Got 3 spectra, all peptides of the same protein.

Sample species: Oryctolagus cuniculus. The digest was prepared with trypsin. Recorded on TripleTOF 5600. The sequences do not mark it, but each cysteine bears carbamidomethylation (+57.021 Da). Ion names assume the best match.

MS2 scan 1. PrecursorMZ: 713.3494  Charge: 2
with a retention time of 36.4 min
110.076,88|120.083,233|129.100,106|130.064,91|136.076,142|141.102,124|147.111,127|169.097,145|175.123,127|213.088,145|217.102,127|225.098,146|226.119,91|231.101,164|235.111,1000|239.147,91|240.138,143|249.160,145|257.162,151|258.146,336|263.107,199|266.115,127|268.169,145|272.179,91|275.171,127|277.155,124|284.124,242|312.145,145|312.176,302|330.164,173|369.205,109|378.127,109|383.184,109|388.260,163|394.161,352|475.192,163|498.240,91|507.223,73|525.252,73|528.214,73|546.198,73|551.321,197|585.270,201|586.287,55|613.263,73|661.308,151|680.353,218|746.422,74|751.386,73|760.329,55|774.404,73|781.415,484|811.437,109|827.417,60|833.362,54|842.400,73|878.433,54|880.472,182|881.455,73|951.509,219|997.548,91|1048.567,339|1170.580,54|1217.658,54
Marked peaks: 147.111 -> y1 +K; 275.171 -> y2 +Q; 388.260 -> y3 +I; 551.321 -> y4 +Y; 680.353 -> y5 +E; 781.415 -> y6 +T; 880.472 -> y7 +V; 951.509 -> y8 +A; 1048.567 -> y9 +P; 263.107 -> b2 +DF; 378.127 -> b3 +D; 475.192 -> b4 +P; 257.162 -> y2-18; 258.146 -> y2-17; 528.214 -> b5-18; 235.111 -> a2; 141.102 -> int. PA-28; 169.097 -> int. PA; 213.088 -> int. DP; 249.160 -> int. YI-28; 277.155 -> int. YI; 284.124 -> int. DPA; 330.164 -> int. VTE; 394.161 -> int. TEY; 120.083 -> immonium F; 136.076 -> immonium Y
Matches:
1. DFDPAVTEYIQK (prob. 0.99)

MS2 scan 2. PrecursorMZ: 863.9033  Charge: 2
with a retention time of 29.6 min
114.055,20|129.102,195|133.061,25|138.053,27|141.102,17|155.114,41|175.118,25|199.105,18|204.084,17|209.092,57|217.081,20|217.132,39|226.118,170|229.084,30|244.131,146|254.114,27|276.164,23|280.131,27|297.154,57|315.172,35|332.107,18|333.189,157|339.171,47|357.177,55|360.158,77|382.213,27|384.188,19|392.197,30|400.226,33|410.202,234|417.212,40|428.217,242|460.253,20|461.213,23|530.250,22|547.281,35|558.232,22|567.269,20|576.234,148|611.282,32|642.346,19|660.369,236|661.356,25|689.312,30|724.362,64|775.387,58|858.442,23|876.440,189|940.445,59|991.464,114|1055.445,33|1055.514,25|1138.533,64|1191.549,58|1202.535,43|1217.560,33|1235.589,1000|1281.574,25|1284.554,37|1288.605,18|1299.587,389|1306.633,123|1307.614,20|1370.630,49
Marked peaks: 175.118 -> y1 +R; 276.164 -> y2 +T; 611.282 -> y5 +STM[+15.9949]; 724.362 -> y6 +I; 940.445 -> y8 +TD; 1202.535 -> y10 +FD; 1299.587 -> y11 +P; 1370.630 -> y12 +A; 114.055 -> b1 +[+42.0106]-A; 229.084 -> b2 +D; 357.177 -> b3 +K; 428.217 -> b4 +A; 460.253 -> y4-64; 547.281 -> y5-64; 660.369 -> y6-64; 876.440 -> y8-64; 991.464 -> y9-64; 1138.533 -> y10-64; 1235.589 -> y11-64; 1281.574 -> y11-18; 1306.633 -> y12-64; 339.171 -> b3-18; 410.202 -> b4-18; 332.107 -> int. DTD; 360.158 -> int. PFD; 576.234 -> int. PFDTD; 689.312 -> int. PFDTDI
Matches:
1. [+42.0106]-ADKAPFDTDISTM[+15.9949]TR (prob. 0.99)

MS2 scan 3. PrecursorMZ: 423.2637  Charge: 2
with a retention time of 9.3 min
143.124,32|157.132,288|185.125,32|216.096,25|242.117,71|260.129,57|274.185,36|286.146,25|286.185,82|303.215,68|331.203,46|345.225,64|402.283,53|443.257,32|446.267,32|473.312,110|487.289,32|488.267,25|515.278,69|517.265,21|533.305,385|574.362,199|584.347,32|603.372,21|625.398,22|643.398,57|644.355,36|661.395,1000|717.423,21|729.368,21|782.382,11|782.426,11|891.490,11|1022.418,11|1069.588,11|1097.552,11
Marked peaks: 303.215 -> y2 +RK; 402.283 -> y3 +V; 473.312 -> y4 +A; 574.362 -> y5 +T; 661.395 -> y6 +S; 331.203 -> y6(2+); 185.125 -> b2 +AI; 286.185 -> y2-17; 643.398 -> y6-18; 157.132 -> a2
Matches:
1. AISTAVRK (prob. 0.99)

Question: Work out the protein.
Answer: Fructose-1,6-bisphosphatase 1 (FBP1, P00637).

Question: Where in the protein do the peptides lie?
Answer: ADKAPFDTDISTMTR (2-16), AISTAVRK (44-51), DFDPAVTEYIQK (219-230).

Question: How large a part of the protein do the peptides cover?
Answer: Residues covered: 35; residues in the protein: 338; coverage: 10%.